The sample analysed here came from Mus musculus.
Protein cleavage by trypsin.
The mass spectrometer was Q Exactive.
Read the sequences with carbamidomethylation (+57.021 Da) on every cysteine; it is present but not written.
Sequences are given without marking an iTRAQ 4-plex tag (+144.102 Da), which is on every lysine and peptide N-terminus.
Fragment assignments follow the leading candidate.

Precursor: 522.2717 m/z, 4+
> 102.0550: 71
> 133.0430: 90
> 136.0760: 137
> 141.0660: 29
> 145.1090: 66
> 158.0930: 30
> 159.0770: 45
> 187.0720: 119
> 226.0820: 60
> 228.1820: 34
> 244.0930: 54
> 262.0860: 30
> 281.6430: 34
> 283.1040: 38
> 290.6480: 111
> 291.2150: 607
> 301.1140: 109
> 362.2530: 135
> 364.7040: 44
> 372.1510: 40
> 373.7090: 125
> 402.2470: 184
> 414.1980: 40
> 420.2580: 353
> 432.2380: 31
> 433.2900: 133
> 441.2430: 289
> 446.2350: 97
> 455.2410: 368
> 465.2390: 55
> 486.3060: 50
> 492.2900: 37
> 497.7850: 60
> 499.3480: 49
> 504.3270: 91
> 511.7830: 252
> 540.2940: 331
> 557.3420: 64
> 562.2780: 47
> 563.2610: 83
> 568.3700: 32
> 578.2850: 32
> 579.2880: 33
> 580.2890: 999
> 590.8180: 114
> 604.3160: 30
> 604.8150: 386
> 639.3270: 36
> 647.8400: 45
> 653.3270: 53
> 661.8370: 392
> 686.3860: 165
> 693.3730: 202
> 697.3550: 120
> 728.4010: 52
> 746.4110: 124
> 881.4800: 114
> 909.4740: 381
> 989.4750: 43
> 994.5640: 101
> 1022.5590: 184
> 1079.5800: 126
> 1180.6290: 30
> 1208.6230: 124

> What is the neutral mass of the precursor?
2085.058 Da [(m/z − 1.00728) × 4].

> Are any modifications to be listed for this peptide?
Modifications to report: none.

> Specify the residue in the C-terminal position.
That is lysine (K).

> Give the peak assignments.
| m/z | ion |
|---|---|
| 291.2150 | y1 +K |
| 420.2580 | y2 +E |
| 580.2890 | y3 +C |
| 290.6480 | y3 2+ |
| 693.3730 | y4 +L |
| 499.3480 | b3 +RVV |
| 746.4110 | b5 +CS |
| 373.7090 | b5 2+ |
| 909.4740 | b6 +Y |
| 455.2410 | b6 2+ |
| 1022.5590 | b7 +L |
| 511.7830 | b7 2+ |
| 1079.5800 | b8 +G |
| 540.2940 | b8 2+ |
| 1208.6230 | b9 +E |
| 604.8150 | b9 2+ |
| 661.8370 | b10 2+ +N |
| 697.3550 | b11 2+ +A |
| 402.2470 | y2-H2O |
| 562.2780 | y3-H2O |
| 563.2610 | y3-NH3 |
| 281.6430 | y3-H2O 2+ |
| 728.4010 | b5-H2O |
| 364.7040 | b5-H2O 2+ |
| 446.2350 | b6-H2O 2+ |
| 653.3270 | b10-NH3 2+ |
| 881.4800 | a6 |
| 994.5640 | a7 |
| 1180.6290 | a9 |
| 159.0770 | int. GE-CO |
| 187.0720 | int. GE |
| 226.0820 | int. EN-H2O |
| 244.0930 | int. EN |
| 283.1040 | int. GEN-H2O |
| 301.1140 | int. GEN |
| 372.1510 | int. GENA |
| 414.1980 | int. LGEN |
| 102.0550 | imm E |
| 133.0430 | imm C(cam) |
| 136.0760 | imm Y |
| 145.1090 | intact tag |

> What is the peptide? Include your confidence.
RVVCSYLGENALCEK
How sure: 99%

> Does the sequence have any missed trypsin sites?
Total missed: 1 (after R1).

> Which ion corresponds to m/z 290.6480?
m/z 290.6480, ion y3 2+, the last 3 residues (CEK), charge 2+.